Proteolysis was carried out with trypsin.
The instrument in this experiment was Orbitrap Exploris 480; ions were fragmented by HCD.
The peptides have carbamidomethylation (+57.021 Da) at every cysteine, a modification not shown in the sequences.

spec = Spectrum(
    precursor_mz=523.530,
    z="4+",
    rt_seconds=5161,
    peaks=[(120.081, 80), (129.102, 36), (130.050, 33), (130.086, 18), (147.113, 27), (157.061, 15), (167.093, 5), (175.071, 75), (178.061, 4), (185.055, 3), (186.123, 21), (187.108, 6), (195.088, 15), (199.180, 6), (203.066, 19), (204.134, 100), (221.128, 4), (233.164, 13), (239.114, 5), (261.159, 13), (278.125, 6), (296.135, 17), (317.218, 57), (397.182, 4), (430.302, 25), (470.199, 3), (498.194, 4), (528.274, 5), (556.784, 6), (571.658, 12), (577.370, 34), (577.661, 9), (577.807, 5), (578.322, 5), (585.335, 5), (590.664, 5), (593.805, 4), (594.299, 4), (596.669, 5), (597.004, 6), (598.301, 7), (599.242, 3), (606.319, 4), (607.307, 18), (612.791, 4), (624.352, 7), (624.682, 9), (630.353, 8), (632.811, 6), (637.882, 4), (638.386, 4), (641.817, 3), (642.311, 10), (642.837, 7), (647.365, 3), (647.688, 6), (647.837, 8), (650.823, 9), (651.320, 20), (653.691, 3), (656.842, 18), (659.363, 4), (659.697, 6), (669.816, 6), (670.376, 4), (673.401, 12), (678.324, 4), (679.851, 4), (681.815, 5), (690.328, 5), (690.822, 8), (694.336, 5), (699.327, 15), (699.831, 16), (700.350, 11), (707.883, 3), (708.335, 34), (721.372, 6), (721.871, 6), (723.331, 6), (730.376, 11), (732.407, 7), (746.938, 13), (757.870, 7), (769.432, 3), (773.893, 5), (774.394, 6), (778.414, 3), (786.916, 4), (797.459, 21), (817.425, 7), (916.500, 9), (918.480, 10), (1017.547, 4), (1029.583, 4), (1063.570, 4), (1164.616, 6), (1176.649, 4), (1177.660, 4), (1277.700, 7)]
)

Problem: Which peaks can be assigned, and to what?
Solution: y1 +K at 147.113, y2 +G at 204.134, y3 +I at 317.218, y4 +I at 430.302, y5 +F at 577.370, y11++ at 637.882, y12++ +A at 673.401, y13++ +F at 746.938, y14++ +T at 797.459, y15+++ +H at 577.661, y16+++ +G at 596.669, y17+++ +T at 630.353, y18+++ +S at 659.363, b2 +DS at 203.066, b5 +TGH at 498.194, b6 +T at 599.242, b11++ at 594.299, b12++ +N at 651.320, b13++ +N at 708.335, b14++ +V at 757.870, y1-H2O at 129.102, y1-NH3 at 130.086, y2-H2O at 186.123, y2-NH3 at 187.108, b2-H2O at 185.055, b12-H2O++ at 642.311, b13-H2O++ at 699.327, a2 at 175.071, a5 at 470.199, GH-CO internal at 167.093, GH internal at 195.088, FI-CO internal at 233.164, HT internal at 239.114, FI internal at 261.159, TGH-H2O internal at 278.125, TGH internal at 296.135, TGHT internal at 397.182, F immonium at 120.081, y16+++ 13C at 597.004, y11++ 13C at 638.386, y18+++ 13C at 659.697, b13-H2O++ 13C at 699.831

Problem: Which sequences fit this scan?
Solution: DSTGHTFATRLNNVFIIGK
How sure: almost certain

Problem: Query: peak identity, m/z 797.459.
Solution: You are looking at y14++ at m/z 797.459, which corresponds to the last 14 residues (TFATRLNNVFIIGK), charge 2+.

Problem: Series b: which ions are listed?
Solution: b2, b5, b6, b11, b12, b13 and b14.